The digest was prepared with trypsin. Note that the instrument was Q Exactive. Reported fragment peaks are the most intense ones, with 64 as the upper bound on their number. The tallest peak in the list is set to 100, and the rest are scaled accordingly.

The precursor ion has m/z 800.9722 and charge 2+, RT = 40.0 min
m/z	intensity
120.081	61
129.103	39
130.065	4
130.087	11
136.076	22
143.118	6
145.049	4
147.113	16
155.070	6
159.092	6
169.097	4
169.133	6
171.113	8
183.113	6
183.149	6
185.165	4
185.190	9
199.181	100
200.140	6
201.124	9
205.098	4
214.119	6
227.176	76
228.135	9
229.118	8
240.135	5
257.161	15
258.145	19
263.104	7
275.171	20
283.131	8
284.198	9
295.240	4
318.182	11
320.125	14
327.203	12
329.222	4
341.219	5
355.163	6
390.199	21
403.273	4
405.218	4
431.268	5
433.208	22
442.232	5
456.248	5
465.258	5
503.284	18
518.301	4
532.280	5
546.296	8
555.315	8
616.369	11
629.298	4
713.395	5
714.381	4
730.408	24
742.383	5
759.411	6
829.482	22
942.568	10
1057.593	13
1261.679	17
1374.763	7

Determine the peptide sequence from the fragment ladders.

The precursor's neutral mass is 1599.930 Da, given m/z 800.9722 and charge 2+.

y ions read from the C-terminal end; the starting point is water plus a proton (19.018):
y1 147.113: +128.095 = K
y2 275.171: +128.058 = Q
y3 390.199: +115.028 = D
y4 503.284: +113.085 = L/I
y5 616.369: +113.085 = L/I
y6 730.408: +114.039 = N
y7 829.482: +99.074 = V
y8 942.568: +113.086 = L/I
y9 1057.593: +115.025 = D
y11 1261.679: +204.086 = a gap consistent with F + G
y12 1374.763: +113.084 = L/I
The gap from the last y ion to the whole peptide (MH+) is 226.17, which corresponds to tentatively L/I + L/I

So far the sequence reads [gap 226.17]L[gap 204.086]DLVNLLDQK, with masses in place of the unread parts. L stands for leucine or isoleucine, which have the same mass.

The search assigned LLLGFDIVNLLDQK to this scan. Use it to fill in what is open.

- LL: calculated 226.168, observed 226.17
- GF: calculated 204.090, observed 204.086
The whole peptide comes to 1599.924 Da, against 1599.930 measured.

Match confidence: 99%
Marked peaks: 147.113 y1; 275.171 y2; 390.199 y3; 503.284 y4; 616.369 y5; 730.408 y6; 829.482 y7; 942.568 y8; 1057.593 y9; 1261.679 y11; 1374.763 y12; 227.176 b2; 129.103 y1-H2O; 130.087 y1-NH3; 257.161 y2-H2O; 258.145 y2-NH3; 199.181 a2; 143.118 LG-CO internal; 171.113 LG internal; 200.140 NL-CO internal; 201.124 DI-CO internal; 205.098 GF internal; 214.119 VN internal; 228.135 NL internal; 229.118 DI internal; 263.104 FD internal; 284.198 LLG internal; 318.182 LGF internal; 320.125 GFD internal; 327.203 IVN internal; 341.219 NLL internal; 431.268 LLGF internal; 433.208 LGFD internal; 442.232 DIVN internal; 456.248 NLLD internal; 120.081 imm(F)